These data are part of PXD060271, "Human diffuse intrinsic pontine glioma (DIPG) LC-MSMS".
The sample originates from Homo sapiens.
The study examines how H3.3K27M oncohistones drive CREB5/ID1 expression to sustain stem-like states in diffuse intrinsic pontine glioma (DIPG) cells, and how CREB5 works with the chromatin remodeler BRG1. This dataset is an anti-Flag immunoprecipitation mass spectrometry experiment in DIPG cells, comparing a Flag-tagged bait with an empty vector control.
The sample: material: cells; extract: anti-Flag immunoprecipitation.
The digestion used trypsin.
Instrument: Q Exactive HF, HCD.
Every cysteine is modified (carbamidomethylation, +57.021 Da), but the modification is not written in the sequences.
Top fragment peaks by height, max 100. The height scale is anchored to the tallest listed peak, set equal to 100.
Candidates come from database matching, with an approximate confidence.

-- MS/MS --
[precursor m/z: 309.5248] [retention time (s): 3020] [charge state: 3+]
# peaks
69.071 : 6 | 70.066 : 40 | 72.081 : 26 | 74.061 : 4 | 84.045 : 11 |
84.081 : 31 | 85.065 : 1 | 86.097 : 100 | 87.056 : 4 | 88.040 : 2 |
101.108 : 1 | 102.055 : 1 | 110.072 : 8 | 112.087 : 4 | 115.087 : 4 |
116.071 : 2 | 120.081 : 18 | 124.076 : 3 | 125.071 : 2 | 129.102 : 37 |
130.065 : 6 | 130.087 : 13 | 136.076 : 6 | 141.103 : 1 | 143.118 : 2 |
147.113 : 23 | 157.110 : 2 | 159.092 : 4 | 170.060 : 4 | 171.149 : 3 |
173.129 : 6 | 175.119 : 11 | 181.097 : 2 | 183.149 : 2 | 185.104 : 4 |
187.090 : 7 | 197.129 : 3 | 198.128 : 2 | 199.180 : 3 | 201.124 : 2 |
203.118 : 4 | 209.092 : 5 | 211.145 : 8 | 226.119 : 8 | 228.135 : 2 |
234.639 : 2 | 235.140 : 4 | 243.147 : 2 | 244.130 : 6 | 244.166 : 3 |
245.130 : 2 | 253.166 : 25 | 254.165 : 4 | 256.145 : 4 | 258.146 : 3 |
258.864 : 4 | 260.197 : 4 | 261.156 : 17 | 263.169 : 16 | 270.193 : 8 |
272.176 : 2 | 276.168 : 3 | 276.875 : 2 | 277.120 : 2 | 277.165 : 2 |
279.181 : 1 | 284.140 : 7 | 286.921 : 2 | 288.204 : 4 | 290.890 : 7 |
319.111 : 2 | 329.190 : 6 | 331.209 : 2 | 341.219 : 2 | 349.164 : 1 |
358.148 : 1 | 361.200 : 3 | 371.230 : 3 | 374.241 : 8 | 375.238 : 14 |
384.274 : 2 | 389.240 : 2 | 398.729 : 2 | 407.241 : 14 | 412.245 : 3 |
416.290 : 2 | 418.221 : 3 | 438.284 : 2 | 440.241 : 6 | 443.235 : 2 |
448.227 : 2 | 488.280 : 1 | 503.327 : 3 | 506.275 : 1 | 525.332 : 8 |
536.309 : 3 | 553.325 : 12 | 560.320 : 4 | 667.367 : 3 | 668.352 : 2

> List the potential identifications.
IRPWINK (confident)

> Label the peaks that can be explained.
immonium P: 70.07
y1^2: 74.06
immonium K-17: 84.08
immonium L/I: 86.10
immonium N: 87.06
immonium K: 101.11
immonium R-17: 112.09
y1-18: 129.10
y1-17: 130.09
y1: 147.11
immonium W: 159.09
b3-18^2: 175.12
internal IN: 228.14
y2-18: 243.15
y2-17: 244.13
b2-17: 253.17
internal PW-28: 256.15
y2: 261.16
b2: 270.19
b4^2: 277.17
internal PW: 284.14
y5^2: 329.19
y3: 374.24
y6-17^2: 398.73
y6^2: 407.24
internal RPW: 440.24
a4: 525.33
b4: 553.33
y4: 560.32

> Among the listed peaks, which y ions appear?
y1, y2, y3, y4, y5 and y6.

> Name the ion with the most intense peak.
m/z 86.097 is due to immonium L/I, that is, the immonium ion of leucine or isoleucine.